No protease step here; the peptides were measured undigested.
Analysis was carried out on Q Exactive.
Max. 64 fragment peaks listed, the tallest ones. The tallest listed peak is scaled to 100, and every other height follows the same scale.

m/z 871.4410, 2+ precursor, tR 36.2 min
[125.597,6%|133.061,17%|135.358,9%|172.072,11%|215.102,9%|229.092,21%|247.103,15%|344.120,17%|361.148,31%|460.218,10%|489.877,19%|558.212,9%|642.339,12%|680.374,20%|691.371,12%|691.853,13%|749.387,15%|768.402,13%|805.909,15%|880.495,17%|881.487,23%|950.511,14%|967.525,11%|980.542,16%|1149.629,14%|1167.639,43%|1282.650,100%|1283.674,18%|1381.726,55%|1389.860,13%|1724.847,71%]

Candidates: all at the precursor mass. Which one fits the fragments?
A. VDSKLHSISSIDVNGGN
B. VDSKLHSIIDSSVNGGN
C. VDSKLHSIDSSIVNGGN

A
In terms of matched b and y ions, the counts are 12 for A, 10 for B and 10 for C.

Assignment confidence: 99%
Matched peaks: b12 at 1282.650; b13 at 1381.726; b11 at 1167.639; y4 at 361.148; y3-H2O at 229.092; b6 at 680.374; y1 at 133.061; b8 at 880.495; y4-NH3 at 344.120; b7-H2O at 749.387; y3 at 247.103; b9-NH3 at 950.511; b11-H2O at 1149.629; b15-NH3^2 at 768.402; b13^2 at 691.371; y2-H2O at 172.072; b9 at 967.525; y5 at 460.218; b2 at 215.102; y6-NH3 at 558.212